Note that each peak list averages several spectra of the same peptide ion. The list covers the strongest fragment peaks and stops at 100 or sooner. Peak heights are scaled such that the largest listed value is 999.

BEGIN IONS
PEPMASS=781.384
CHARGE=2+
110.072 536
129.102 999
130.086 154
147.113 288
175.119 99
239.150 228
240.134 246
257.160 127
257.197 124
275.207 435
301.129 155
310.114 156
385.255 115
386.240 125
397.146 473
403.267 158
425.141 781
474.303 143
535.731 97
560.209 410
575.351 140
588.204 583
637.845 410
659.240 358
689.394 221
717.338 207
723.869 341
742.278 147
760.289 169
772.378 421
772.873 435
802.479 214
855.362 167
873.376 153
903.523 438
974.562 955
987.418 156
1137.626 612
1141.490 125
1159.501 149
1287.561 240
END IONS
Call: DGDHYATLNTAQKK 99%
PTMs: none; Monoisotopic mass: 1560.7532 Da; Explained intensity: 94%; Bonds covered: 12 of 13; Source protein: Oligopeptidase A (prlC, P27298); Organism: Escherichia coli; Residues the ladder does not order: G2-D3
Fragment annotation: 110.07 -> immonium H, 129.10 -> y1-H2O+, 130.09 -> y1-NH3+, 147.11 -> y1+, 257.16 -> int. QK, 257.20 -> y2-H2O+, 275.21 -> y2+, 301.13 -> int. HY, 310.11 -> int. GDH, 385.26 -> y3-H2O+, 386.24 -> y3-NH3+, 397.15 -> a4+, 403.27 -> y3+, 425.14 -> b4+, 474.30 -> y4+, 535.73 -> b10-H2O++, 560.21 -> a5+, 575.35 -> y5+, 588.20 -> b5+, 637.85 -> y11++, 659.24 -> b6+, 689.39 -> y6+, 723.87 -> y13++, 742.28 -> b7-H2O+, 760.29 -> b7+, 772.38 -> p-H2O++, 772.87 -> p-NH3++, 802.48 -> y7+, 855.36 -> b8-H2O+, 873.38 -> b8+, 903.52 -> y8+, 974.56 -> y9+, 987.42 -> b9+, 1137.63 -> y10+, 1141.49 -> b11-H2O+, 1159.50 -> b11+, 1287.56 -> b12+

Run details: The sample material stems from Escherichia coli. Method used for fragmentation: HCD.